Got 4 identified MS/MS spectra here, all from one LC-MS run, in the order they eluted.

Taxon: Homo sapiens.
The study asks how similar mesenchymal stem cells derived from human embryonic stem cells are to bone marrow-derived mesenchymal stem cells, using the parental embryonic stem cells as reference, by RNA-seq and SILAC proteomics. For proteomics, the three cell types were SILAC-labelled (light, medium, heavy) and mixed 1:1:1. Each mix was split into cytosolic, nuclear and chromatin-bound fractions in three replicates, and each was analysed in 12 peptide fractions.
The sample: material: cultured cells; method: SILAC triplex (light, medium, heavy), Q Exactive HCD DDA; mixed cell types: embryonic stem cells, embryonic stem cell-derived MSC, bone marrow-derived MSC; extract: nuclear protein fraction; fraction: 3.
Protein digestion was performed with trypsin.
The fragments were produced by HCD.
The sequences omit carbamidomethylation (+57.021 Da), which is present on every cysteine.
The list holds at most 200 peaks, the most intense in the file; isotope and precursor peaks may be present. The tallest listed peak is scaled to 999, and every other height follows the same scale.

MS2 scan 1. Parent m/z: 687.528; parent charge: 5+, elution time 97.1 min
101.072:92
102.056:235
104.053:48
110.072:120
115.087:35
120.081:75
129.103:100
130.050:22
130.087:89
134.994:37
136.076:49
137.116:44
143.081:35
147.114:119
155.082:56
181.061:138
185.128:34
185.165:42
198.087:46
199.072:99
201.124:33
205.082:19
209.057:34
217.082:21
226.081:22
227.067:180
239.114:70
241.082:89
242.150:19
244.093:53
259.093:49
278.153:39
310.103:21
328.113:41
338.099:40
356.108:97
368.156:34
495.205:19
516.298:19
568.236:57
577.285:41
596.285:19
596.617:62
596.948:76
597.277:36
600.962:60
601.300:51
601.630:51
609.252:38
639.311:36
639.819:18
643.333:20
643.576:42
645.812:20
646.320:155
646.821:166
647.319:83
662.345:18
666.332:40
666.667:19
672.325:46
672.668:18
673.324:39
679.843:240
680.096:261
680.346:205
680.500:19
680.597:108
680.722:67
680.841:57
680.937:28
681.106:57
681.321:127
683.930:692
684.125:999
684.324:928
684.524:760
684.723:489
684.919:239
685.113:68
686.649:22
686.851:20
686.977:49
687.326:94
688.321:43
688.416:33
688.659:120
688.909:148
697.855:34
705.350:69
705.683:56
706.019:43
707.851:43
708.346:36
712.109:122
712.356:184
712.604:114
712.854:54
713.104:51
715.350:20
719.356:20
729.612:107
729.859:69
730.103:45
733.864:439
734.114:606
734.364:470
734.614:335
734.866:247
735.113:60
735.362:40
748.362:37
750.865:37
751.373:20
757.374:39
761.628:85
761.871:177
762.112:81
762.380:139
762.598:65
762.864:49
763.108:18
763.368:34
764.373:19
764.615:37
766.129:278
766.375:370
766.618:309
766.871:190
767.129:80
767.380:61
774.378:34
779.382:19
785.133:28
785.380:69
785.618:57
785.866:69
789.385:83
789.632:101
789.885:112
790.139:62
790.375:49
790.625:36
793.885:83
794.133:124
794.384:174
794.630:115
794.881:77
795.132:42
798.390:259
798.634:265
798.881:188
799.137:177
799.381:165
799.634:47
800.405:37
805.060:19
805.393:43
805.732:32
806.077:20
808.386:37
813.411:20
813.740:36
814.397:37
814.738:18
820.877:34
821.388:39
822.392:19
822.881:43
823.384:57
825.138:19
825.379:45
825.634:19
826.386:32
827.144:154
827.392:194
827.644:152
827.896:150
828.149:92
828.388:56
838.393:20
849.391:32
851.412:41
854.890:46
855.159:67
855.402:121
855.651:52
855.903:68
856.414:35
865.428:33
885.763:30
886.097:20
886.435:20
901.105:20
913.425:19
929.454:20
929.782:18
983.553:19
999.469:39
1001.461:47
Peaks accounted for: y1 = 147.114, y2 = 278.153, y4 = 495.205, y5 = 609.252, y7 = 855.402, y14²⁺ = 774.378, y15²⁺ = 822.881, y16³⁺ = 600.962, y17³⁺ = 639.311, y18³⁺ = 672.325, y19³⁺ = 705.350, y22³⁺ = 805.060, b2 = 244.093, b18³⁺ = 715.350, y1-H2O = 129.103, y1-NH3 = 130.087, y18-NH3²⁺ = 999.469, b2-H2O = 226.081, b2-NH3 = 227.067, b3-NH3 = 356.108, b13-H2O²⁺ = 750.865, a1 = 101.072, precursor-H2O⁵⁺ = 683.930, precursor-NH3⁵⁺ = 684.125, E immonium = 102.056, M immonium = 104.053, H immonium = 110.072, F immonium = 120.081, y16³⁺+i = 601.300, y16³⁺+2i = 601.630, precursor-NH3⁵⁺+i = 684.324, precursor-NH3⁵⁺+2i = 684.524, precursor-NH3⁵⁺+3i = 684.723, y19³⁺+i = 705.683, y19³⁺+2i = 706.019, b13-H2O²⁺+i = 751.373, y22³⁺+i = 805.393, y22³⁺+2i = 805.732, y15²⁺+i = 823.384
Peptide: QDEESEFREGIVVDRPTRPGHGSFVNCGMK
ID confidence: 0.90
Also possible: none found
Backbone bonds with an ion: 14 of 29

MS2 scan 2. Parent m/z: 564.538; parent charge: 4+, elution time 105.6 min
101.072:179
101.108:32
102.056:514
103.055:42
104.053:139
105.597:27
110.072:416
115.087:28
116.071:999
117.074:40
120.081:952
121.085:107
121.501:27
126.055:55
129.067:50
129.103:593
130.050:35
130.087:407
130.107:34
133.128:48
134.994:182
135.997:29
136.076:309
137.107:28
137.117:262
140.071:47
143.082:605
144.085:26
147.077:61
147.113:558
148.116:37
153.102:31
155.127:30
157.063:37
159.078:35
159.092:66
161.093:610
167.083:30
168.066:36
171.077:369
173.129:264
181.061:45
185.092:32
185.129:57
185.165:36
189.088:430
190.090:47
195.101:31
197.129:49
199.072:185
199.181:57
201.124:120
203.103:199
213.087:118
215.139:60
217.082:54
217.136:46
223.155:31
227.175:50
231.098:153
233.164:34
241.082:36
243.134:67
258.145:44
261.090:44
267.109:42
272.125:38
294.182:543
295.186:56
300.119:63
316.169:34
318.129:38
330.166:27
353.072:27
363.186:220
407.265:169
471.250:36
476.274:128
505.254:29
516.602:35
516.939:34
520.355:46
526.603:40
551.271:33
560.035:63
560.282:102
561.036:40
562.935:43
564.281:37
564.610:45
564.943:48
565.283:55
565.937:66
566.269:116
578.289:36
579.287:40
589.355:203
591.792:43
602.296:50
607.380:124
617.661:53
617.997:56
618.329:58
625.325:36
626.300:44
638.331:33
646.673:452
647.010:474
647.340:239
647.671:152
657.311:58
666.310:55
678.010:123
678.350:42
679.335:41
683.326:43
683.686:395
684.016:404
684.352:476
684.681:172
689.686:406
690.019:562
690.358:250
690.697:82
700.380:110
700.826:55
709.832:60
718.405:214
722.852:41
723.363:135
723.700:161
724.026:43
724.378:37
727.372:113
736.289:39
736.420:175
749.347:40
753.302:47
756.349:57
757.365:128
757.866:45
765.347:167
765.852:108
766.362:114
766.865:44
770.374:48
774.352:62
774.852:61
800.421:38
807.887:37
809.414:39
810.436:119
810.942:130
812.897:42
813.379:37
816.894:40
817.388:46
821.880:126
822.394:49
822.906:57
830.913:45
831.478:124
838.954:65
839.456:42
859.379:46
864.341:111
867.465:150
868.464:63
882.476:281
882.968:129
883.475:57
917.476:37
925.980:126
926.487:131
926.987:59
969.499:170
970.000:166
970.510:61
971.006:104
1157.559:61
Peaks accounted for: y1 = 147.113, y2 = 294.182, y3 = 407.265, y4 = 520.355, y5 = 607.380, y6 = 736.420, y7 = 867.465, y13²⁺ = 810.436, y14²⁺ = 838.954, y15²⁺ = 882.476, y16²⁺ = 925.980, y16³⁺ = 617.661, y17²⁺ = 969.499, y17³⁺ = 646.673, y18³⁺ = 689.686, y19³⁺ = 723.363, b2 = 189.088, b3 = 318.129, y1-H2O = 129.103, y1-NH3 = 130.087, y6-H2O = 718.405, y16-NH3²⁺ = 917.476, b2-H2O = 171.077, b3-H2O = 300.119, b16-H2O²⁺ = 859.379, a2 = 161.093, precursor-H2O⁴⁺ = 560.035, precursor-NH3⁴⁺ = 560.282, internal-SI-CO = 173.129, internal-ES-H2O = 199.072, internal-IL-CO = 199.181, internal-SI = 201.124, internal-TE-CO = 203.103, internal-TE-H2O = 213.087, internal-EI-CO = 215.139, internal-ES = 217.082, internal-IL = 227.175, internal-TE = 231.098, internal-EI = 243.134, internal-ME = 261.090, internal-ESI = 330.166, K immonium = 101.108, E immonium = 102.056, M immonium = 104.053, F immonium = 120.081, F immonium+i = 121.085, y1-H2O+i = 130.107, y1+i = 148.116, b2+i = 190.090, y2+i = 295.186, y16³⁺+i = 617.997, y16³⁺+2i = 618.329, y17³⁺+i = 647.010, y17³⁺+2i = 647.340, y17³⁺+3i = 647.671, y18³⁺+i = 690.019, y18³⁺+2i = 690.358, y18³⁺+3i = 690.697, y19³⁺+i = 723.700, y13²⁺+i = 810.942, y14²⁺+i = 839.456, y7+i = 868.464, y16²⁺+i = 926.487, y16²⁺+2i = 926.987, y17²⁺+i = 970.000, y17²⁺+2i = 970.510, y17²⁺+3i = 971.006
Peptide: STESSSGPKREEIMESILFK
ID confidence: 0.99
Also possible: none found
Backbone bonds with an ion: 14 of 19

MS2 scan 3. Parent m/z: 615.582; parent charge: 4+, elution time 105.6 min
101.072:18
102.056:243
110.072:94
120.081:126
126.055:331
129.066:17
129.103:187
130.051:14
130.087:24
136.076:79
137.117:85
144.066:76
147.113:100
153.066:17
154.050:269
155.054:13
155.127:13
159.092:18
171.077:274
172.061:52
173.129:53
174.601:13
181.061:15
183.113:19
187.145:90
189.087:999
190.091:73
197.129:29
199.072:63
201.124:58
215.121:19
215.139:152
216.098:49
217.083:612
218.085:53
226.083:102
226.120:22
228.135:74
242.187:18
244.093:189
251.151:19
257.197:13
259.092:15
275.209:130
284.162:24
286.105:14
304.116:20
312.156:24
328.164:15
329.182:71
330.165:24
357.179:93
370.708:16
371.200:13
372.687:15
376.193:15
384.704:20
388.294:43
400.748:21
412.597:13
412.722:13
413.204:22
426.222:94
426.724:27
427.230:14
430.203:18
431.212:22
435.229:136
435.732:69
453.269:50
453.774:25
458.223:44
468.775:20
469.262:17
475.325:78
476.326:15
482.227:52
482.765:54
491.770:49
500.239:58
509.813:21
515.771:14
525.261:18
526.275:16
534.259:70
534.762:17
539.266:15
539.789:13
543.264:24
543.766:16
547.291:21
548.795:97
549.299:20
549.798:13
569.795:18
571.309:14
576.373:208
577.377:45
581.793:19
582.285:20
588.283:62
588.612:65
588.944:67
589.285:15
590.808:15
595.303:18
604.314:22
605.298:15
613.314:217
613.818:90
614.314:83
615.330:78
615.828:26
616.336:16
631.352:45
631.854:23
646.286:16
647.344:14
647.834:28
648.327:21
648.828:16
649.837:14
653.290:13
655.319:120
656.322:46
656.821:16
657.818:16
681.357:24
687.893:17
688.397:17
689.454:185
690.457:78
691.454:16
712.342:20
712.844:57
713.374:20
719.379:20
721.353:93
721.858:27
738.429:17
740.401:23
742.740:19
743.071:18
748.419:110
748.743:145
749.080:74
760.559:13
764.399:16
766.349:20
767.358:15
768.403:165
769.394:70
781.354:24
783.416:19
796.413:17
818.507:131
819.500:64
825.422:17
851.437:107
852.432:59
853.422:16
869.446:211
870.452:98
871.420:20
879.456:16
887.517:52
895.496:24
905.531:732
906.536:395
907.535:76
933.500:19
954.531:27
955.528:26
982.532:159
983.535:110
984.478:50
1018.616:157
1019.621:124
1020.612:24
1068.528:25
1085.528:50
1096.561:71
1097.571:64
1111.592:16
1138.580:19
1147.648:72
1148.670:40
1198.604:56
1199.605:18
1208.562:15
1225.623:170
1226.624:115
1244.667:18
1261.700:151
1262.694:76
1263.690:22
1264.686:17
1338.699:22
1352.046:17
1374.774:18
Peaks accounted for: y1 = 147.113, y2 = 275.209, y3 = 388.294, y4 = 475.325, y5 = 576.373, y6 = 689.454, y7 = 818.507, y8 = 905.531, y8²⁺ = 453.269, y9 = 1018.616, y9²⁺ = 509.813, y10 = 1147.648, y11 = 1261.700, y11²⁺ = 631.352, y12 = 1374.774, y12²⁺ = 687.893, y13²⁺ = 738.429, y20³⁺ = 748.419, b2 = 217.083, b3 = 304.116, b6 = 646.286, b9 = 984.478, b10 = 1085.528, b10²⁺ = 543.264, b11 = 1198.604, b13²⁺ = 721.353, y1-H2O = 129.103, y1-NH3 = 130.087, y2-H2O = 257.197, y7-H2O²⁺ = 400.748, y8-H2O = 887.517, y11-NH3 = 1244.667, b2-H2O = 199.072, b3-H2O = 286.105, b10-H2O²⁺ = 534.259, b11-H2O²⁺ = 590.808, b12-H2O²⁺ = 647.834, b12-NH3²⁺ = 648.327, b13-H2O²⁺ = 712.342, b13-NH3²⁺ = 712.844, b14-NH3²⁺ = 769.394, a2 = 189.087, internal-IS-CO = 173.129, internal-IS-H2O = 183.113, internal-IT-CO = 187.145, internal-IT-H2O = 197.129, internal-IS = 201.124, internal-IT = 215.139, internal-NE-CO = 216.098, internal-NE-H2O = 226.083, internal-PQ = 226.120, internal-IN = 228.135, internal-IK = 242.187, internal-NE = 244.093, internal-EIS-H2O = 312.156, internal-TIN = 329.182, internal-EIS = 330.165, internal-INE = 357.179, internal-SGER = 430.203, internal-SEIT = 431.212, internal-TINE = 458.223, Q immonium = 101.072, E immonium = 102.056, a2+i = 190.091, b2+i = 218.085, y8²⁺+i = 453.774, y4+i = 476.326, b10-H2O²⁺+i = 534.762, b10²⁺+i = 543.766, y5+i = 577.377, y11²⁺+i = 631.854, b12-NH3²⁺+i = 648.828, y12²⁺+i = 688.397, y6+i = 690.457, b13²⁺+i = 721.858, y8+i = 906.536, y8+2i = 907.535, y9+i = 1019.621, b11+i = 1199.605, y11+i = 1262.694, y11+2i = 1263.690, y11+3i = 1264.686
Peptide: SESGERPQITINEISEITSIKK
ID confidence: 0.99
Also possible: none found
Backbone bonds with an ion: 16 of 21

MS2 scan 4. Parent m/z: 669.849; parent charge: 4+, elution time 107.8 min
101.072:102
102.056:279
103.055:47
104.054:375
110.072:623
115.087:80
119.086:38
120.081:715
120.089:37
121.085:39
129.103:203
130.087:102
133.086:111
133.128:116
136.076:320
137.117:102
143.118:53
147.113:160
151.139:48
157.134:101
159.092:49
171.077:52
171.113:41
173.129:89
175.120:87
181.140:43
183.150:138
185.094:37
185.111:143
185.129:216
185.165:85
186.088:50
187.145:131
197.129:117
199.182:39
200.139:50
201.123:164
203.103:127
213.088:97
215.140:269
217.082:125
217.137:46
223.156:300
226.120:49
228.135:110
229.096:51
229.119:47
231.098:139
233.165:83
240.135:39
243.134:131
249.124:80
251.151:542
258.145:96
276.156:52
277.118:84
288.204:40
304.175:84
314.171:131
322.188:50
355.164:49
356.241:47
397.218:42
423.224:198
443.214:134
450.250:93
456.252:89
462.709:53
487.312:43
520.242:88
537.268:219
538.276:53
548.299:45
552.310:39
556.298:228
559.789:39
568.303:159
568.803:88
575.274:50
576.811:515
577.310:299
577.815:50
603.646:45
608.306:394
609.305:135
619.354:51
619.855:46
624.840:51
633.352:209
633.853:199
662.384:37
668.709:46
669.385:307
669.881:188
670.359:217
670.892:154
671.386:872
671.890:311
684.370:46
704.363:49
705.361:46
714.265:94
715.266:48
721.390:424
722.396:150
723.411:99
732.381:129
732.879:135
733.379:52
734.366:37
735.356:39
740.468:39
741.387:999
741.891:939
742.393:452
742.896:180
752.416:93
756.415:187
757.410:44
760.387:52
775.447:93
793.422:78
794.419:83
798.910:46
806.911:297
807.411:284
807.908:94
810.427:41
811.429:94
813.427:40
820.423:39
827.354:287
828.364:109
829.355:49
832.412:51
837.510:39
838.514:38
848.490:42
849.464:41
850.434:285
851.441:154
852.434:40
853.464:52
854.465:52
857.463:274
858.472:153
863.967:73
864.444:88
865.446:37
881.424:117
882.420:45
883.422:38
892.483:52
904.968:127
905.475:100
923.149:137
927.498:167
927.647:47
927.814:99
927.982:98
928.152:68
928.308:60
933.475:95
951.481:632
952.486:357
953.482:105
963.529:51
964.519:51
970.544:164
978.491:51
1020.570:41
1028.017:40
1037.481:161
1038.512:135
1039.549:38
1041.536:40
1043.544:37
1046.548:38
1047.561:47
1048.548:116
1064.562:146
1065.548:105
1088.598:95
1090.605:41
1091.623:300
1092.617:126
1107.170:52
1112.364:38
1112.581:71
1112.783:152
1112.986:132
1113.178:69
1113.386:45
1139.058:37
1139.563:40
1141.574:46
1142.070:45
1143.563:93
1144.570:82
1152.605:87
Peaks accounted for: y1 = 147.113, y2 = 276.156, y3 = 423.224, y4 = 537.268, y5 = 608.306, y6 = 721.390, y7 = 850.434, y8 = 951.481, y9 = 1064.562, y17²⁺ = 933.475, b3 = 356.241, b10²⁺ = 548.299, b11 = 1152.605, b11²⁺ = 576.811, b12²⁺ = 633.352, b13³⁺ = 456.252, b14²⁺ = 741.387, b15²⁺ = 806.911, b18²⁺ = 978.491, y1-H2O = 129.103, y1-NH3 = 130.087, y2-H2O = 258.145, y4-NH3 = 520.242, y6-NH3 = 704.363, y9-H2O = 1046.548, b7-NH3 = 794.419, b7-H2O²⁺ = 397.218, b9-H2O = 1020.570, b11-NH3²⁺ = 568.303, b12-NH3²⁺ = 624.840, b14-H2O²⁺ = 732.381, b14-NH3²⁺ = 732.879, b17-H2O²⁺ = 904.968, internal-GI-CO = 143.118, internal-LA-CO = 157.134, internal-GI = 171.113, internal-LA = 185.129, internal-AN = 186.088, internal-TL-CO = 187.145, internal-TL-H2O = 197.129, internal-KA = 200.139, internal-ET-CO = 203.103, internal-ET-H2O = 213.088, internal-TL = 215.140, internal-TD = 217.082, internal-PQ = 226.120, internal-LN = 228.135, internal-NGG = 229.096, internal-ET = 231.098, internal-EL = 243.134, internal-FE-CO = 249.124, internal-FE = 277.118, internal-ELA = 314.171, internal-PQE = 355.164, Q immonium = 101.072, E immonium = 102.056, M immonium = 104.054, F immonium = 120.081, F immonium+i = 121.085, y4+i = 538.276, b11-NH3²⁺+i = 568.803, b11²⁺+i = 577.310, b11²⁺+2i = 577.815, y5+i = 609.305, b12²⁺+i = 633.853, y6+i = 722.396, b14-NH3²⁺+i = 733.379, b14²⁺+i = 741.891, b14²⁺+2i = 742.393, b14²⁺+3i = 742.896, b15²⁺+i = 807.411, b15²⁺+2i = 807.908, y7+i = 851.441, b17-H2O²⁺+i = 905.475, y8+i = 952.486, y8+2i = 953.482, y9-H2O+i = 1047.561
Peptide: RKAPQETLNGGITDMLTELANFEK
ID confidence: 0.99
Also possible: none found
Backbone bonds with an ion: 16 of 23